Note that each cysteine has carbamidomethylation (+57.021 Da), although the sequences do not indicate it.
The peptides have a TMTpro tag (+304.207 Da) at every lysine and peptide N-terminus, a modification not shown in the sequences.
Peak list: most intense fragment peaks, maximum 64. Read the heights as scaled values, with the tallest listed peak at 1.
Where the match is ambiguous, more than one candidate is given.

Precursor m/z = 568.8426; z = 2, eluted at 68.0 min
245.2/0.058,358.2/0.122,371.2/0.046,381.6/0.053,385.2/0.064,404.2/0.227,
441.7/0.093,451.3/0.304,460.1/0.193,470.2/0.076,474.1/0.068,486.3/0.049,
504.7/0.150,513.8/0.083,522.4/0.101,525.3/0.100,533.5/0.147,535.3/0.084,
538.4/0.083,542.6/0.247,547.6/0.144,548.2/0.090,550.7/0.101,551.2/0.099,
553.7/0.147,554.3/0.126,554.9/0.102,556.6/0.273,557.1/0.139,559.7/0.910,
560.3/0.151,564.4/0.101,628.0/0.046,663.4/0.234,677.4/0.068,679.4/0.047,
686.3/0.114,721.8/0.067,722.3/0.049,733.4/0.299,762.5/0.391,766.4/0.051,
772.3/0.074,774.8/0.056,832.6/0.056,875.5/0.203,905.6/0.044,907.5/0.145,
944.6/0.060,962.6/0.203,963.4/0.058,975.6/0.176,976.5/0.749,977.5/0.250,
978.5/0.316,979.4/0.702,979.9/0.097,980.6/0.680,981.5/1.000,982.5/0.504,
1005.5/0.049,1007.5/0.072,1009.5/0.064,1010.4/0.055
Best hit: VMQVLSR
Estimated confidence: 0.99
Other candidates: none in contention
Formula: C43[13C]7H90N12[15N]2O13S
Explained intensity: 25%
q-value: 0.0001
Observed mass: 1135.671 Da
Residues the ladder does not order: none
Peak labels:
245.2 y2-NH3
358.2 y3-NH3 or y6-H2O^2+
404.2 b1
474.1 y4
535.3 b2
559.7 precursor-H2O^2+
663.4 b3
733.4 y6
762.5 b4
875.5 b5
944.6 b6-H2O
962.6 b6
963.4 b6 M+1

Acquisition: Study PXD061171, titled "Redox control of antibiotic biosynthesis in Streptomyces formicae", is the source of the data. The sample was sourced from Streptomyces formicae. For digestion, trypsin was used. Precursors were fragmented using CID; instrument: Orbitrap Eclipse. The fragment scans are low resolution (about ±0.5 m/z).